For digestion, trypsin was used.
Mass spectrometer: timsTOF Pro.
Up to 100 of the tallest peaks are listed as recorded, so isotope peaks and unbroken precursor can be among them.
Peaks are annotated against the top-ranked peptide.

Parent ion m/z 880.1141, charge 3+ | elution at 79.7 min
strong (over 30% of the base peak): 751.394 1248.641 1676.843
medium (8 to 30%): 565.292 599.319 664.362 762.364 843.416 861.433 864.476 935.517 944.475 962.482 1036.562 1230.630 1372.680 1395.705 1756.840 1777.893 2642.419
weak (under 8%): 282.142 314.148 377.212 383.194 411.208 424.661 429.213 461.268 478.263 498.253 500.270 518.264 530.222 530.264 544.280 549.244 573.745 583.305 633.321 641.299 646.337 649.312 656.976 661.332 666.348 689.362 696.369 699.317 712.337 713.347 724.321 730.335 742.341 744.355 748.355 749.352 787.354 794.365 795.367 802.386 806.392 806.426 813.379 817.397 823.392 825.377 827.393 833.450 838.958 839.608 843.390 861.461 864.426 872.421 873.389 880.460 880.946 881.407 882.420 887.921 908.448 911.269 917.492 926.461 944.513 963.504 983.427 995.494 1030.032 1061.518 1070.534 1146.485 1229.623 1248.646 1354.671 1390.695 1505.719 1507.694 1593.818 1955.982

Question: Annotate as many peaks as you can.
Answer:
| m/z | ion |
|---|---|
| 377.212 | y_3 |
| 478.263 | y_4 |
| 565.292 | y_5 |
| 664.362 | y_6 |
| 751.394 | y_7 |
| 864.476 | y_8 |
| 935.517 | y_9 |
| 1036.562 | y_10 |
| 1248.641 | y_12 |
| 1395.705 | y_13 |
| 1676.843 | y_16 |
| 1777.893 | y_17 |
| 500.270 | b_5 |
| 748.355 | b_7 |
| 861.433 | b_8 |
| 962.482 | b_9 |
| 1390.695 | b_13 |
| 1230.630 | y_12-H2O |
| 1061.518 | y_20-NH3²⁺ |
| 282.142 | b_3-H2O |
| 383.194 | b_4-H2O |
| 583.305 | b_6-CH4SO |
| 730.335 | b_7-H2O |
| 944.475 | b_9-H2O |
| 1372.680 | b_13-H2O |
| 1756.840 | b_17-H2O |
| 429.213 | internal PPSF |
| 498.253 | internal PDTAL |
| 749.352 | b_7 isotope |

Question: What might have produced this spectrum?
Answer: VEATVM[Oxidation]TLTPPSFPDTALSVSTTTR
Estimated confidence: 99%

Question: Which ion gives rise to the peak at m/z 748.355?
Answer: It is b_7 at m/z 748.355: the first 7 residues (VEATVMT), charge 1+.

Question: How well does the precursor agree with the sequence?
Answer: The m/z calculates to 880.1142, so the error is -0.1 ppm.